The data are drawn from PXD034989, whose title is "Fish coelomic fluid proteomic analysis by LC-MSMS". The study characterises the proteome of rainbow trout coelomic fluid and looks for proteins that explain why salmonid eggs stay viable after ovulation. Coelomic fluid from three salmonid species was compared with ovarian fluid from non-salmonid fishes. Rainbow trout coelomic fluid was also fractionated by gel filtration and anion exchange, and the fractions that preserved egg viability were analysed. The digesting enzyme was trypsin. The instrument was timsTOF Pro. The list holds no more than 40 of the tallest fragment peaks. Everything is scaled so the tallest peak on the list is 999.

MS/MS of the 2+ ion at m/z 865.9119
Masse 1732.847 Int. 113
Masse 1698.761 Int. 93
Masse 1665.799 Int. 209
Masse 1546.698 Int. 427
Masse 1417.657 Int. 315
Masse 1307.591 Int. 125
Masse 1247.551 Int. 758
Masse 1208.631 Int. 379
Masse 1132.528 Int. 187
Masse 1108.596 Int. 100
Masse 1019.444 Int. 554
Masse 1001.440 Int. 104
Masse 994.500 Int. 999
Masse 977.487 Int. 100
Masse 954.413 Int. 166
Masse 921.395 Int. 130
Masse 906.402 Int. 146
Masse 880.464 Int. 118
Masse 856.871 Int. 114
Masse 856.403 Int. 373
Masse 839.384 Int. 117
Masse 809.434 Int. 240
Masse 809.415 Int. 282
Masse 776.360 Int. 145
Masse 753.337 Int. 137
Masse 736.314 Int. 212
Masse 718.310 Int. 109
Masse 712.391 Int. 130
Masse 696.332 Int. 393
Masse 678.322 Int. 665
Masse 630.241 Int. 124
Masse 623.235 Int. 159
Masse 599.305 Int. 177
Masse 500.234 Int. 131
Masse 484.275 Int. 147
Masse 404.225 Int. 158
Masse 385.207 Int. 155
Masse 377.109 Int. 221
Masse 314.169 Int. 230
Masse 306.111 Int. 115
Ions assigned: 314.169 = b3 | 385.207 = b4 | 404.225 = y3 | 484.275 = b5 | 599.305 = b6 | 712.391 = b7 | 776.360 = y6 | 809.415 = b8-NH3 | 1001.440 = y8-H2O | 1019.444 = y8 | 1132.528 = y9 | 1247.551 = y10 | 1417.657 = y12 | 1546.698 = y13
Call: ALEAVDLNEQDEWAK
Confidence: very high
Modifications: none; Formula: C75H115N19O28; Explained intensity: 39%; Bonds covered: 8 of 14; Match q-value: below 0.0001; Observed mass: 1729.809 Da; Order not shown by the fragments: A1-L2, N8-E9, Q10-E12, W13-K15